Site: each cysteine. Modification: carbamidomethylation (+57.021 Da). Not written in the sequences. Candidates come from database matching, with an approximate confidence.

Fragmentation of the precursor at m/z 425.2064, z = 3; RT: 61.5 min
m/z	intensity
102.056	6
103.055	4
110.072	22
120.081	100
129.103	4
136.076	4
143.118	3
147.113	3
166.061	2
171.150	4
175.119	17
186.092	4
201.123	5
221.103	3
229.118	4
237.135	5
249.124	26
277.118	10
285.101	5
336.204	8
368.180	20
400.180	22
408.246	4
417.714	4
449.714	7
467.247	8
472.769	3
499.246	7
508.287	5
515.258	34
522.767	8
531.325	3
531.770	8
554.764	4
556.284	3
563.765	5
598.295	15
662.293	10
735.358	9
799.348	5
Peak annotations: 120.08 [F immonium]; 515.26 [y4]; 249.12 [a2]; 110.07 [H immonium]; 400.18 [y6^2]; 368.18 [y6-CH4SO^2]; 175.12 [y1]; 598.30 [y5-CH4SO]; 277.12 [b2]; 662.29 [y5]; 735.36 [y6-CH4SO]; 467.25 [y8-CH4SO^2]; 336.20 [internal VVH]; 531.77 [y9-CH4SO^2]; 499.25 [y8^2]; 449.71 [y7^2]; 102.06 [E immonium]; 201.12 [internal EV-CO]; 563.77 [y9^2]; 799.35 [y6]; 237.14 [internal VH]; 285.10 [internal HM[Oxidation]]; 229.12 [internal EV]; 417.71 [y7-CH4SO^2]; 554.76 [y9-H2O^2]
Top hit: FEVVHM[Oxidation]PQDR
Match confidence: high, 99%
Formula: C55H84N16O17S
Precursor error: +4.1 ppm
Intensity explained: 87%
From protein: UDP-glucuronosyltransferase 2A3 (UGT2A3, Q6UWM9)

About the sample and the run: Origin (species): Homo sapiens. Conditions of this sample: method: Q Exactive, LC-MS/MS. The sample was digested using trypsin. The spectra were recorded with HCD fragmentation.